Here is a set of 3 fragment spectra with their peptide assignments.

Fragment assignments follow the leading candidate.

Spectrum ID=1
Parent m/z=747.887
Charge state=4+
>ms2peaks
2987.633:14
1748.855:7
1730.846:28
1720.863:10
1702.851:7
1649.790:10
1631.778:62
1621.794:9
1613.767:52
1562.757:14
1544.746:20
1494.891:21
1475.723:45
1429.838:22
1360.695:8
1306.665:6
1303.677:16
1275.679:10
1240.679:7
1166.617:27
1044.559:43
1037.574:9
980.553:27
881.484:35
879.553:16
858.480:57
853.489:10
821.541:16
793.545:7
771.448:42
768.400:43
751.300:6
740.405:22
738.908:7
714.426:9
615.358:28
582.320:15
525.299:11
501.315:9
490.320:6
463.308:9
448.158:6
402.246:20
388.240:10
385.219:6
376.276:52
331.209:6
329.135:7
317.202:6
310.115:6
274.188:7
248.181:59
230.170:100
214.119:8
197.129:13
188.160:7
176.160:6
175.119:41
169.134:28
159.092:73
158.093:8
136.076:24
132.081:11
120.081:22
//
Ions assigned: 175.119 is y_1 +R, 274.188 is y_2 +V, 331.209 is y_3 +G, 402.246 is y_4 +A, 501.315 is y_5 +V, 615.358 is y_6 +N, 714.426 is y_7 +V, 771.448 is y_8 +G, 858.480 is y_9 +S, 1044.559 is y_10 +W, 1240.679 is y_12 +PV, 317.202 is b_1 +(tmt)-S, 388.240 is b_2 +A, 525.299 is b_3 +H, 582.320 is b_4 +G, 768.400 is b_5 +W, 881.484 is b_6 +I, 980.553 is b_7 +V, 1037.574 is b_8 +G, 1166.617 is b_9 +E, 1303.677 is b_10 +H, 1360.695 is b_11 +G, 1475.723 is b_12 +D, 1562.757 is b_13 +S, 1649.790 is b_14 +S, 1748.855 is b_15 +V, 158.093 is y_1-NH3, 385.219 is y_4-NH3, 1544.746 is b_13-H2O, 1631.778 is b_14-H2O, 1730.846 is b_15-H2O, 740.405 is a_5, 853.489 is a_6, 1275.679 is a_10, 1621.794 is a_14, 1720.863 is a_15, 169.134 is internal-VP-CO, 197.129 is internal-VP, 214.119 is internal-VN, 310.115 is internal-HGD, 159.092 is immonium W, 230.170 is tag ion
Potential peptides:
1. (tmt)-SAHGWIVGEHGDSSVPVWSGVNVAGVR	0.99
Modifications: a TMT 6/10/11-plex tag on the N-terminus

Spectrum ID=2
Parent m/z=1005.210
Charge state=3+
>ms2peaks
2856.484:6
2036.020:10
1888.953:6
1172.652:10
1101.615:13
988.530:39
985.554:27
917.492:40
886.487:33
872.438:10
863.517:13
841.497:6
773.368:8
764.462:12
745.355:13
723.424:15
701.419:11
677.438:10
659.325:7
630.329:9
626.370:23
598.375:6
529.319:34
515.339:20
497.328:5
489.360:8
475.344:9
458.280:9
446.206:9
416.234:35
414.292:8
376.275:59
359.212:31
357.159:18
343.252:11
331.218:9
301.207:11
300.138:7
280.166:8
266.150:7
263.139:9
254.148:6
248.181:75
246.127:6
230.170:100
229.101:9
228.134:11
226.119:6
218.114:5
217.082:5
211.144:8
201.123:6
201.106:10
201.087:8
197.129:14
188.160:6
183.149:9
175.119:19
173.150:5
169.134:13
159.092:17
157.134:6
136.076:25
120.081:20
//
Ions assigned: 376.275 is y_1 +K(tmt), 489.360 is y_2 +L, 677.438 is y_4 +ST, 863.517 is y_5 +W, 359.212 is b_1 +(tmt)-E, 458.280 is b_2 +V, 630.329 is b_4 +GD, 745.355 is b_5 +D, 1888.953 is b_13, 2036.020 is b_14 +F, 331.218 is a_1, 120.081 is immonium F, 159.092 is immonium W, 230.170 is tag ion
Potential peptides:
1. (tmt)-EVGDDATEDQLK(tmt)EFIWSTLK(tmt) selected as M+2	0.98
Modifications: a TMT 6/10/11-plex tag on the N-terminus, a TMT 6/10/11-plex tag on K12 and a TMT 6/10/11-plex tag on K20
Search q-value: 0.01

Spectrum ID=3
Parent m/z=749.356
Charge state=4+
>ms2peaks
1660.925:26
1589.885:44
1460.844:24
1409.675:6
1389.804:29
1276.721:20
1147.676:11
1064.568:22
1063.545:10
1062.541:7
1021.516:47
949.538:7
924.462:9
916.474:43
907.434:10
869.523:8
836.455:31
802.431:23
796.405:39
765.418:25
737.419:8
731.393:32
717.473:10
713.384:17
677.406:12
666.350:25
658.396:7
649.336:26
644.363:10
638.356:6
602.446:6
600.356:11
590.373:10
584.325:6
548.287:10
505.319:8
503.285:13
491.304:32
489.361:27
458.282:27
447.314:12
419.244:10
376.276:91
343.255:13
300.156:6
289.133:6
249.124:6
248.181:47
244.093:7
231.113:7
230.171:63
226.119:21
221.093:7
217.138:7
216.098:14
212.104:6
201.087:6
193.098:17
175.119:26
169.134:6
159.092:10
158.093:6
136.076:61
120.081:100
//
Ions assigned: 175.119 is y_1 +R, 419.244 is y_3 +LM, 548.287 is y_4 +E, 649.336 is y_5 +T, 796.405 is y_6 +F, 924.462 is y_7 +Q, 1021.516 is y_8 +P, 343.255 is b_1 +(tmt)-L, 458.282 is b_2 +D, 644.363 is b_3 +W, 731.393 is b_4 +S, 802.431 is b_5 +A, 916.474 is b_6 +N, 1063.545 is b_7 +F, 1409.675 is b_10 +TNM, 158.093 is y_1-NH3, 289.133 is y_2-NH3, 907.434 is y_7-NH3, 713.384 is b_4-H2O, 193.098 is internal-GY-CO, 216.098 is internal-TN, 221.093 is internal-GY, 226.119 is internal-PQ, 231.113 is internal-FT-H2O, 249.124 is internal-FT, 120.081 is immonium F, 136.076 is immonium Y, 159.092 is immonium W, 230.171 is tag ion
Potential peptides:
1. (tmt)-LDWSANFTNMLGYDDPQFTELMR selected as M+1	0.99
Modifications: a TMT 6/10/11-plex tag on the N-terminus
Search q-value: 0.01

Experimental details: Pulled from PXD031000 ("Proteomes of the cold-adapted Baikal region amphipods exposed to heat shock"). The study compares the proteome response to acute heat shock in three amphipod species, two cold-adapted endemics and one widespread Holarctic species. Animals acclimated at 6 °C were exposed to 24.6 °C or kept at 6 °C for 24 h, with additional pre-exposure controls and a pooled reference, multiplexed by TMT 10-plex labelling. Sample details: organism: Eulimnogammarus verrucosus; material: whole body; mixed conditions: heat shock (24.6 °C, 24 h), control 6 °C before and after exposition, pooled reference. Digestion was done with trypsin. Mass spectrometer: Q Exactive. Fragment m/z values are singly charged equivalents where a charge could be assigned, and as recorded otherwise.